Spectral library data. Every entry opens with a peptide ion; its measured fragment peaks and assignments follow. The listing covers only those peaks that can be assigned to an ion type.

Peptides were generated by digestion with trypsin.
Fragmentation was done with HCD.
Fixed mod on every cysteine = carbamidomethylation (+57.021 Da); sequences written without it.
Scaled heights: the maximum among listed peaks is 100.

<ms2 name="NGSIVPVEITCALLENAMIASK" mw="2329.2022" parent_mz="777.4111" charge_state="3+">
<mz>1421.719 1320.661 1160.635 1089.596 976.511 863.431 796.419 734.386 549.307 471.257 454.231 453.243 439.255 418.266 372.189 354.179 345.157 326.171 317.129 315.131 305.183 259.104 243.133 241.093 234.145 215.139 197.129 187.143 172.072 169.134</mz>
<intensity>26 30 30 37 79 94 24 49 29 45 20 15 32 25 41 74 14 81 14 16 72 19 13 100 39 24 38 12 43 39</intensity>
<ion>"y13" "y12" "y11" "y10" "y9" "y8" "b8" "y7" "y5" "b5" "b5-NH3" "b5-H2O" "internal PVEI" "y4" "b4" "b4-H2O" "internal CAL" "internal PVE" "internal NAM" "internal ENA" "y3" "b3" "internal EI" "b3-H2O" "y2" "internal IT" "internal VP" "internal IT-CO" "b2" "internal VP-CO"</ion>
</ms2>
Confidence in the match: secure

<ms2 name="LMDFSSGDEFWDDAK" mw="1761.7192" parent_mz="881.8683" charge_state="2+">
<mz>1518.593 1403.576 1257.521 1256.508 1169.474 1083.443 1082.447 781.351 634.282 448.205 360.159 333.177 245.132 217.137 201.124 159.092 147.113 129.102</mz>
<intensity>44 15 38 34 48 36 27 29 30 42 58 18 42 100 23 17 29 21</intensity>
<ion>"y13" "y12" "y11 isotope" "y11" "y10" "y9 isotope" "y9" "y6" "y5" "y4" "b3" "y3" "b2" "a2" "y2-NH3" "immonium W" "y1" "y1-H2O"</ion>
</ms2>
Confidence in the match: secure

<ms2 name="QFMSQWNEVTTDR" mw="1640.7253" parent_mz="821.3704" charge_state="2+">
<mz>1366.606 1235.570 1218.539 1148.541 1131.516 1020.473 834.396 817.376 812.366 720.351 604.254 591.311 565.767 494.206 492.242 477.183 476.197 430.175 407.177 391.195 390.148 389.164 290.146 276.135 259.108 258.124 248.140 219.080 217.082 216.098 201.123 201.070 175.119 159.092 158.093 120.081</mz>
<intensity>73 75 8 34 15 100 81 9 69 25 8 41 6 8 56 10 14 9 25 20 37 14 10 47 12 36 63 8 7 23 6 8 60 6 7 30</intensity>
<ion>"y11" "y10" "y10-NH3" "y9" "y9-NH3" "y8" "y7" "y7-NH3" "parent-H2O^2" "y6" "b5-H2O" "y5" "y9-H2O^2" "b4" "y4" "b4-NH3" "b4-H2O" "internal WNE" "b3" "y3" "b3-NH3" "b3-H2O" "y2" "b2" "b2-NH3" "b2-H2O" "a2" "internal MS" "internal TD" "internal SQ" "internal VT" "internal MS-H2O" "y1" "immonium W" "y1-NH3" "immonium F"</ion>
</ms2>
Confidence in the match: secure

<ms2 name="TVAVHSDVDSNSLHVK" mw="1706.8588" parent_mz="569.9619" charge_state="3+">
<mz>1200.588 899.461 784.435 754.378 745.870 697.402 669.326 660.324 583.358 383.241 340.126 308.172 272.161 246.181 201.124 173.129 147.113 130.087 129.103</mz>
<intensity>15 11 11 15 8 7 19 9 9 15 6 14 9 7 25 100 15 9 17</intensity>
<ion>"y11" "y8" "y7" "y14^2" "y14-NH3^2" "y6" "y12^2" "y12-H2O^2" "y5" "y3" "internal HSD" "internal AVH" "b3" "y2" "b2" "a2" "y1" "y1-NH3" "y1-H2O"</ion>
</ms2>
Confidence in the match: secure